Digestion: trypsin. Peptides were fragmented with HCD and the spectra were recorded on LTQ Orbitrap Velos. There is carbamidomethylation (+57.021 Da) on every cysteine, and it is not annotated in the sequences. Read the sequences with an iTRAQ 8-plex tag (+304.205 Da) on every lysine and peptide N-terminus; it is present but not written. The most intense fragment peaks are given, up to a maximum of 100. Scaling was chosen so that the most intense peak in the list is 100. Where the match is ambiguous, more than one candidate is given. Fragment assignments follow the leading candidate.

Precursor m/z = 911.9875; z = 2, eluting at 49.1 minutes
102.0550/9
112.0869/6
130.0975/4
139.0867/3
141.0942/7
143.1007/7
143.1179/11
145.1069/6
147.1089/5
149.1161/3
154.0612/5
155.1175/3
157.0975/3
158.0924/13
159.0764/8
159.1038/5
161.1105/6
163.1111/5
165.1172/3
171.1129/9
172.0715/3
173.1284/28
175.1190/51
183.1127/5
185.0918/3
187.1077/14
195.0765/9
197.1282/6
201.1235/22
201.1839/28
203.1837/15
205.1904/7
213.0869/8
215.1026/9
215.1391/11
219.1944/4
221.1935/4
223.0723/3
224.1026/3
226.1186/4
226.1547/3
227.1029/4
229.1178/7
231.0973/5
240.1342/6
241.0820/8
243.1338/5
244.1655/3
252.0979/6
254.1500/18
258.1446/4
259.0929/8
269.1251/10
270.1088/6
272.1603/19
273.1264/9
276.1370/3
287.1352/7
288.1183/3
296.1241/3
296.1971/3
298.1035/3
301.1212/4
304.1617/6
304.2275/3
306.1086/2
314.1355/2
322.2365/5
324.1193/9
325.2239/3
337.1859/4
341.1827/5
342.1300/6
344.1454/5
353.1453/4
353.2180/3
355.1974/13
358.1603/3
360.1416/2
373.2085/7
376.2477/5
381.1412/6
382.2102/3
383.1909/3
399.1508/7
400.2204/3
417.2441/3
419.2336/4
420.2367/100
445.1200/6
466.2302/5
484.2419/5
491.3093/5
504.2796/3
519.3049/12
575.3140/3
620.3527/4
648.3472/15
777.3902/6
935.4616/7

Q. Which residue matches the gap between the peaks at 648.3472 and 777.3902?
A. Peak-to-peak difference 129.0430; matches glutamate (E), residue mass 129.0426.

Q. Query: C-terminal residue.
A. R = arginine.

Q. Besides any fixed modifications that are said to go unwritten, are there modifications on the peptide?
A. No, nothing to report.

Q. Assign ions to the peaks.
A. 102.06: imm. E | 112.09: imm. R-NH3 | 158.09: y1-NH3 | 175.12: y1 | 240.13: VAS-H2O internal | 254.15: TGI-H2O internal | 258.14: VAS internal | 270.11: ETG-H2O internal | 272.16: TGI internal | 287.14: y2-NH3 | 288.12: ETG internal | 304.16: y2 | 342.13: EET-H2O internal | 358.16: VEE internal | 360.14: EET internal | 373.21: TGIT internal | 400.22: y3-NH3 | 417.24: y3 | 420.24: b1 | 491.31: a2 | 504.28: y4 | 519.30: b2 | 575.31: y5 | 620.35: a3 | 648.35: b3 | 777.39: b4 | 935.46: b6

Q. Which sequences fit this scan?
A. DVEETGITVASLER
Assignment confidence: 99%

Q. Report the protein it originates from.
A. Zinc finger CCCH domain-containing protein 15 (Zc3h15, Q6U6G5, Rattus norvegicus), residues 341 to 354.

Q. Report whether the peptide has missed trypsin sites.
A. Missed cleavages: none.

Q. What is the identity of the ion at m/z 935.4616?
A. Peak at m/z 935.4616, assigned b6: the first 6 residues (DVEETG), charge 1+.